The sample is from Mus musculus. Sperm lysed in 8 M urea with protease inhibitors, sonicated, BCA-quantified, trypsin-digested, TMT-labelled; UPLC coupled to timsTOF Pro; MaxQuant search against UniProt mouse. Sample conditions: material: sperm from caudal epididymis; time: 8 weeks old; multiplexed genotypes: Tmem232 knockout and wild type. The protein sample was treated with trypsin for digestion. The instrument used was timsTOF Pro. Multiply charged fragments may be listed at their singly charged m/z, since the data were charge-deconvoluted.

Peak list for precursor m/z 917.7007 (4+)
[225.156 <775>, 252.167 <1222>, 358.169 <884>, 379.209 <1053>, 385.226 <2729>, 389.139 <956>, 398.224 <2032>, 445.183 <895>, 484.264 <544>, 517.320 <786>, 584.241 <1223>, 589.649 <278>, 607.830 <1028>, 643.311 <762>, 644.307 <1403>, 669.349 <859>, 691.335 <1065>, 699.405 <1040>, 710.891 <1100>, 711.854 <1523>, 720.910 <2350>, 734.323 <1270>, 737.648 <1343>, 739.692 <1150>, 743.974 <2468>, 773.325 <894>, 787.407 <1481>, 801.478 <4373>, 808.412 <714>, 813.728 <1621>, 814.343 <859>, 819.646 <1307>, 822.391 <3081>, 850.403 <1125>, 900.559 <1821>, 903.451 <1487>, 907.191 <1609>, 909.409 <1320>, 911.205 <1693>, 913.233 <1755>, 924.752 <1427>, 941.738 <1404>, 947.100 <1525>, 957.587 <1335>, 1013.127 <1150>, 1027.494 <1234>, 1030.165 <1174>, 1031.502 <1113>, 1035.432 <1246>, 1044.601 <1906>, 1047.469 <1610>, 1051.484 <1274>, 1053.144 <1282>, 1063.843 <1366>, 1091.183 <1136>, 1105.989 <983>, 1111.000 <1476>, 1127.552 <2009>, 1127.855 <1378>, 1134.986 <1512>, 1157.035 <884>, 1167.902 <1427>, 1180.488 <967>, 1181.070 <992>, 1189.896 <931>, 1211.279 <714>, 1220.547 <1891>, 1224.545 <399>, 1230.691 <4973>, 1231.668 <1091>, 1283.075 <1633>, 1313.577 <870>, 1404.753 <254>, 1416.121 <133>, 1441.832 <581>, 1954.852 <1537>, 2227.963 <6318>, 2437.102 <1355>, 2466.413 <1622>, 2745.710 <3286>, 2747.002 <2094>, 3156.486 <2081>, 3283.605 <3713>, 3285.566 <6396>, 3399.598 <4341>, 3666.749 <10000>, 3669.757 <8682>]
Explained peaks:
801.478: y8+
900.559: y9+
957.587: y10+
1044.601: y11+
1230.691: y12+
720.910: y14++
787.407: y23+++
669.349: b7+
1954.852: b18+
2227.963: b21+
1027.494: b29+++
252.167: b3-H2O+
814.343: b15-H2O++
1105.989: b21-NH3++
ID: LGVNPTSC[Carbamidomethyl]HGWVLGEHGDSSVPIWSGVNVAGVTLK with a potassium ion in place of a proton (+37.956 Da); the site is not settled (prob. 40%); or anything else (prob. 60%)